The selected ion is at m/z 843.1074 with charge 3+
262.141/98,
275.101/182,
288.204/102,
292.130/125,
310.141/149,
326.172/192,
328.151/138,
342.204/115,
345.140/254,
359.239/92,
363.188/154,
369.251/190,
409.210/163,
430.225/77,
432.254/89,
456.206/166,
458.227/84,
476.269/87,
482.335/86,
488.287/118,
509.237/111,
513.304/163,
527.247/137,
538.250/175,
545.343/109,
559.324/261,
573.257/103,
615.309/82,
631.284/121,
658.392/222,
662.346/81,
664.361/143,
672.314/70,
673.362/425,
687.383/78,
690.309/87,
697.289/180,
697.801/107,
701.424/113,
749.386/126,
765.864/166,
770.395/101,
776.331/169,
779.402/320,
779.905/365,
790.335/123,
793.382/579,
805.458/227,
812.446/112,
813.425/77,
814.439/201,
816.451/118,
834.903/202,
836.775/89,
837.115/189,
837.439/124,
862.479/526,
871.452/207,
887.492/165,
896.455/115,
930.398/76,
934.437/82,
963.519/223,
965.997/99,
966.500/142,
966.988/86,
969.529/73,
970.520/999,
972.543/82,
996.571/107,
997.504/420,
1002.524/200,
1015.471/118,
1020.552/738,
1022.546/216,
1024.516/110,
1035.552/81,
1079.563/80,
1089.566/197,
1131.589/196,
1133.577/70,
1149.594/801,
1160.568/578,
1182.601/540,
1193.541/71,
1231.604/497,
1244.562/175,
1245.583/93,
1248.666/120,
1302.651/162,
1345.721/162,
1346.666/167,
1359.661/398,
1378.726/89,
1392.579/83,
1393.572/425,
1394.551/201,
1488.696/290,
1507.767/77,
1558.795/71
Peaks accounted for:
288.204 → y2
310.141 → PDP internal
326.172 → PVE internal
345.140 → b4
359.239 → y3
409.210 → VPDP internal
458.227 → b5
488.287 → y4
538.250 → PDPVE internal
559.324 → y5
573.257 → b6
658.392 → y6
664.361 → y13-H2O++
673.362 → y13++
770.395 → y15-H2O++
779.402 → y15++
779.905 → y15++ isotope
805.458 → y7
814.439 → b8
837.115 → precursor-H2O+++
837.439 → precursor-NH3+++
862.479 → y8
871.452 → b9
963.519 → y9
969.529 → y19-NH3++
970.520 → b10
1002.524 → y10-H2O
1020.552 → y10
1035.552 → y20++
1131.589 → y11-H2O
1149.594 → y11
1182.601 → b12
1248.666 → y12
1345.721 → y13
1378.726 → b14
1507.767 → b15
Top candidate: SAADIDKLGVPDPVEGTGFVAEAIR, 99%
Chemical formula: C111H179N29O38; Calculated monoisotopic mass: 2526.2966 Da; Intensity explained: 47%; Cleavages seen: 18 of 24; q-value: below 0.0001; Protein's organism: Myxococcus xanthus; Observed mass: 2526.300 Da; Order taken from the database: S1-D4, K7-L8, P11-D12, I24-R25
Another precursor seems to contribute: TPEGAAYTFSWLTDK (2+, m/z 843.90): y2 262.141, b3 328.151, y3 363.188, b6 527.247, b7 690.309, y6 749.386, y7 896.455, y8 997.504, y9 1160.568, y10 1231.604, y12 1359.661

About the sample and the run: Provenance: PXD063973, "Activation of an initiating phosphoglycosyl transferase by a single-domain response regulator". Biological source: Myxococcus xanthus DK 1622. The sample: strain: DK1622 background; material: cells. Digestion enzyme: trypsin. Instrument: Orbitrap Exploris 480; fragmentation: HCD.